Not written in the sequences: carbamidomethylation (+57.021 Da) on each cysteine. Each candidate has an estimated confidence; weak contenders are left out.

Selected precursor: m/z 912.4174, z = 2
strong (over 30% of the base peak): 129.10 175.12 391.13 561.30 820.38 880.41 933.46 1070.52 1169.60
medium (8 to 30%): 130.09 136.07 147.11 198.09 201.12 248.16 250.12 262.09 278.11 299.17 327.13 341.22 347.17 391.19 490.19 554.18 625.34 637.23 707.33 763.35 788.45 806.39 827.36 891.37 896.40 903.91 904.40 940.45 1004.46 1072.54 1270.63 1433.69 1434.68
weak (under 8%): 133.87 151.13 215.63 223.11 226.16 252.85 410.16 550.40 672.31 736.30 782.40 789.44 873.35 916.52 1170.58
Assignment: M[Oxidation]NEYTVHLGSDTLGDR - 99%
Mods: oxidation on M1; Chemical formula: C75H118N22O29S; Theoretical neutral mass: 1822.8156 Da; Intensity explained: 69%; Protein: Kallikrein-7 (KLK7, P49862); Taxon: Homo sapiens; Neutral mass: 1822.820 Da; Residues the ladder does not order: M1-N2, S10-D11, T12-L13, G14-D15
Annotated peaks:
imm Y	136.07
y1	175.12
b2-64	198.09
internal-TV	201.12
b2	262.09
b3-64	327.13
y3	347.17
b3	391.13
b4-64	490.19
b4	554.18
y5	561.30
b5-18	637.23
b6-18	736.30
y7	763.35
y8	820.38
b7-18	873.35
p-64(2+)	880.41
b7	891.37
p-17(2+)	903.91
p-17(2+) iso1	904.40
y9	933.46
b8-64	940.45
b8	1004.46
y10	1070.52
y11	1169.60
y12	1270.63
y13	1433.69

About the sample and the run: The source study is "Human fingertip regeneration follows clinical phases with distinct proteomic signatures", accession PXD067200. The sample was sourced from Homo sapiens. Recorded for this sample: material: wound fluid; clinical group: fingertip amputation wound; treatment: silicone finger cap. Digestion of the proteins employed trypsin. Spectrometer: Q Exactive HF.